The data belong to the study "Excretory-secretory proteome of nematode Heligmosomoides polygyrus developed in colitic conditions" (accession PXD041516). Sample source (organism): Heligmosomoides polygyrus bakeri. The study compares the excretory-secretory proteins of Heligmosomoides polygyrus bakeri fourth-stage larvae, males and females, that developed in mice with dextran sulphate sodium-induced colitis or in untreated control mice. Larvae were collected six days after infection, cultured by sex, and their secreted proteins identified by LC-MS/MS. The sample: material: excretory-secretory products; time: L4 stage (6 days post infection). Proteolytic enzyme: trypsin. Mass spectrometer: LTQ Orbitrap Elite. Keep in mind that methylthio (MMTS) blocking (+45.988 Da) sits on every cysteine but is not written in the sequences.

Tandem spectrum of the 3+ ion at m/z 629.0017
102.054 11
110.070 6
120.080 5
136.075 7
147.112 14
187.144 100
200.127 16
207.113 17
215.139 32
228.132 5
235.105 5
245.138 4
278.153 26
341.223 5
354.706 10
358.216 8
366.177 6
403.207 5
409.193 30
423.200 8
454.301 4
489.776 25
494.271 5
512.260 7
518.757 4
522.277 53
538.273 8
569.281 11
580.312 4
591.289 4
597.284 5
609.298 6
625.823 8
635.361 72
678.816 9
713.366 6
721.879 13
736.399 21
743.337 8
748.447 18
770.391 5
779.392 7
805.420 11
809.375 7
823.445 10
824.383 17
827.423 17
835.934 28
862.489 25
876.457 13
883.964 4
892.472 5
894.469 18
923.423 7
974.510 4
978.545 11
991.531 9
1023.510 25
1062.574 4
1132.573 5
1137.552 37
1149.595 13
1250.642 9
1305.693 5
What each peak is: immonium E at 102.054, immonium H at 110.070, y(1) at 147.112, a(2) at 187.144, b(2) at 215.139, int(NI) at 228.132, y(2) at 278.153, int(ILM) at 358.216, int(IDH) at 366.177, y(3) at 409.193, int(IDHG) at 423.200, int(NIIL) at 454.301, b(10)(2+) at 512.260, y(4) at 522.277, b(11)(2+) at 569.281, b(5) at 580.312, b(12)(2+) at 625.823, y(5) at 635.361, y(13)-17(2+) at 713.366, y(13)(2+) at 721.879, b(7) at 736.399, y(6) at 748.447, y(14)-18(2+) at 770.391, y(14)(2+) at 779.392, b(8)-18 at 805.420, y(15)-17(2+) at 827.423, y(15)(2+) at 835.934, y(7) at 862.489, b(9)-18 at 876.457, y(16)-17(2+) at 883.964, y(16)(2+) at 892.472, b(9) at 894.469, y(8)-17 at 974.510, y(8) at 991.531, b(10) at 1023.510, y(9) at 1062.574, y(10)-17 at 1132.573, b(11) at 1137.552, y(10) at 1149.595, b(12) at 1250.642, y(12) at 1305.693
Top hit: TLIDHGVSAENIILMMK - 0.99
Mods: none
Calculated mass: 1883.9849 Da
Precursor mass error: -0.9 ppm
Cleavages seen: 15 of 16
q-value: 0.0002
Precursor neutral mass: 1883.983 Da
Cleavage: one end was not made by the enzyme